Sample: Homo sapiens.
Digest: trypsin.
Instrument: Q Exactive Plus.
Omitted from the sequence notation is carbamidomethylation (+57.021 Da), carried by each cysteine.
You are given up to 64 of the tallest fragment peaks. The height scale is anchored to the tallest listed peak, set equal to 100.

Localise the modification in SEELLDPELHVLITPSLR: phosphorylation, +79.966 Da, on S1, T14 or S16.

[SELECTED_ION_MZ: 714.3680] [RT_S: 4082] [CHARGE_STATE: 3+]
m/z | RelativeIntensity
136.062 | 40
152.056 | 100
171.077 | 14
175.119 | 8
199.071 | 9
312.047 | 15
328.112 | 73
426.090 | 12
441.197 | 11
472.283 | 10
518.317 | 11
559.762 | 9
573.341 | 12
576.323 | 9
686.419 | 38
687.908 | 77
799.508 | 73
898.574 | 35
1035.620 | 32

The site is S1, that is, S(ph)EELLDPELHVLITPSLR. y6 at 686.419, y12²⁺ at 687.908 and y7 at 799.508 can be explained by S1 but not by T14. y6 at 686.419, y12²⁺ at 687.908 and y7 at 799.508 will fit S1 but will not fit S16.

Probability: 0.99
Marked peaks: y1 at 175.119 | y4 at 472.283 | y5 at 573.341 | y6 at 686.419 | y7 at 799.508 | y8 at 898.574 | y9 at 1035.620 | y9²⁺ at 518.317 | y12²⁺ at 687.908 | b3 at 426.090 | b2-H3PO4 at 199.071 | b3-H3PO4 at 328.112 | b4-H3PO4 at 441.197